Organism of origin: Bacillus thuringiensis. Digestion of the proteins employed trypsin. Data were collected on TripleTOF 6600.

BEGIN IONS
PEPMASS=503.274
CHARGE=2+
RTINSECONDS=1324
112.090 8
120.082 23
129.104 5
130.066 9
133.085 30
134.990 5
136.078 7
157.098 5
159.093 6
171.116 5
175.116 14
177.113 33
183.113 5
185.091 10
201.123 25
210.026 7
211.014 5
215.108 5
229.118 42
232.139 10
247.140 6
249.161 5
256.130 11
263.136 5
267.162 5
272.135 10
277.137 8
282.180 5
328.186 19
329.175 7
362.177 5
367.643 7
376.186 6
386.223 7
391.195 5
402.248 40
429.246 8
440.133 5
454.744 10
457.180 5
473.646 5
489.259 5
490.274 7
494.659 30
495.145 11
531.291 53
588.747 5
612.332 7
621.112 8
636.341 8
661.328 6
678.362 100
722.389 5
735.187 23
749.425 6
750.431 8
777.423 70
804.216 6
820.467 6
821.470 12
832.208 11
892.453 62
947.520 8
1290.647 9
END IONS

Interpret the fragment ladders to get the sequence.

Taking the precursor at m/z 503.274 with its charge of 2+, we get a neutral mass of 1004.533 Da.

y series, C-terminal residue first, counted from water plus a proton (19.018):
y1 175.116: +156.098 = R
y2 232.139: +57.023 = G
y4 402.248: +170.109 = tentatively A + V, or G + L/I, order unknown
y5 531.291: +129.043 = E
y6 678.362: +147.071 = F
y7 777.423: +99.061 = V
y8 892.453: +115.030 = D
How far from the last y ion to MH+? 113.09 = L/I

We read the b series from the N-terminus, starting from a proton (1.007):
b2 229.118: +228.111 = tentatively D + L/I, or E + V, or M + P, order unknown
b3 328.186: +99.068 = V
b? 661.328: +333.142 = tentatively F + W, order unknown
Delta mass, final b ion to full peptide (MH+ minus water): 326.20 = an open gap

The complement of y 402.248 lies 57.03 from b 661.328: G
The complement of y 232.139 lies 113.08 from b 661.328: L/I

For the matched peptide, IDVFEGIGR, the calculated mass is 1004.529 Da. The masses do not tell L from I, so that choice is not read from the ladders.

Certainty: 99%
Peak identities: y6 (678.362), y7 (777.423), y8 (892.453), y5 (531.291), b2 (229.118), y4 (402.248), a2 (201.123), imm(F) (120.082), b3 (328.186), y1 (175.116), y2 (232.139), internal-VFE (376.186), b6 (661.328)